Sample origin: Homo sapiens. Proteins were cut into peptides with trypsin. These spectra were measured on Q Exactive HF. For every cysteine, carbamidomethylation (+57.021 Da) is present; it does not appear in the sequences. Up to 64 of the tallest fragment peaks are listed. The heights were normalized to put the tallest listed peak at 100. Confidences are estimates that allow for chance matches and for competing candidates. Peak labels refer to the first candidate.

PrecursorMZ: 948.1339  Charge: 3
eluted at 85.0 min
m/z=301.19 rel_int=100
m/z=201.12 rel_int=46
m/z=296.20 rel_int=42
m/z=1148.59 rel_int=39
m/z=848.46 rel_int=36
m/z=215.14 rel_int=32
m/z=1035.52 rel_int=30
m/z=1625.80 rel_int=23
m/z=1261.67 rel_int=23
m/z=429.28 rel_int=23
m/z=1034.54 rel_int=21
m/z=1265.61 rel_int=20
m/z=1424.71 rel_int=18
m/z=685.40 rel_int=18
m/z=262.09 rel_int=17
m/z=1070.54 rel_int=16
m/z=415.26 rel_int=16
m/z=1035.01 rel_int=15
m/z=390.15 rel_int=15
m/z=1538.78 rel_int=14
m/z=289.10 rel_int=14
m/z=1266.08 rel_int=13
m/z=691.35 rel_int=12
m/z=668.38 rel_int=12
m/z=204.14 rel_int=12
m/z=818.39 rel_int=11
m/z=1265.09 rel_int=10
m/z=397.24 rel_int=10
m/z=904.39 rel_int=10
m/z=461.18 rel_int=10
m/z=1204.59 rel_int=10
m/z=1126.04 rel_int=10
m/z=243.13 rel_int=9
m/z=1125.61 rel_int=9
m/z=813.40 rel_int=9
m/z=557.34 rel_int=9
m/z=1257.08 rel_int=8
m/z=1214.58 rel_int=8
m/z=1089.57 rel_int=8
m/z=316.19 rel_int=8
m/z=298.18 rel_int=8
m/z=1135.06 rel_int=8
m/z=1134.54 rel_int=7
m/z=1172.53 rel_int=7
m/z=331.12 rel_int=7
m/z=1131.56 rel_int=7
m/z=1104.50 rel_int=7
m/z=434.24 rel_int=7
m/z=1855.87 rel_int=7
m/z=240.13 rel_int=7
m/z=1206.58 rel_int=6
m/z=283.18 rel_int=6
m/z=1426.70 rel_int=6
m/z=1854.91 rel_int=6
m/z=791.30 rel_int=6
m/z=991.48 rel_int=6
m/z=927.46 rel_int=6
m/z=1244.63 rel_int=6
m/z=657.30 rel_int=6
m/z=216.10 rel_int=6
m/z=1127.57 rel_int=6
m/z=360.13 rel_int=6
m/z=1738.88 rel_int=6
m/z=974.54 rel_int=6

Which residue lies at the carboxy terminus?
K (lysine).

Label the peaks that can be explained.
204.14 y2
301.19 y3
429.28 y4
557.34 y5
685.40 y6
848.46 y7
1034.54 y8
1148.59 y9
1261.67 y10
1424.71 y11
1538.78 y12
1625.80 y13
813.40 y13²⁺
1738.88 y14
927.46 y15²⁺
991.48 y16²⁺
1035.01 y17²⁺
1070.54 y18²⁺
1134.54 y19²⁺
1214.58 y20²⁺
1265.09 y21²⁺
201.12 b2
415.26 b4
1104.50 b10
283.18 y3-H2O
668.38 y6-NH3
1131.56 y9-NH3
1244.63 y10-NH3
1126.04 y19-NH3²⁺
296.20 b3-H2O
397.24 b4-H2O
215.14 TI internal
216.10 SQ internal
262.09 TC internal
289.10 CQ internal
298.18 TIT-H2O internal
316.19 TIT internal
331.12 SQD internal
360.13 CQA internal
390.15 TCQ internal
461.18 TCQA internal
1035.52 y17²⁺+i
1265.61 y21²⁺+i

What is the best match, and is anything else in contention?
  VTITCQASQDISNYLNWYQQKPGK, 0.99

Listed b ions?
b2, b4 and b10.

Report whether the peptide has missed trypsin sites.
Missed cleavages: none.

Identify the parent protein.
Immunoglobulin kappa variable 1-33 (IGKV1-33, P01594), residues 41 to 64.

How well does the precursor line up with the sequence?
The expected m/z is 948.1325, making the error +1.5 ppm.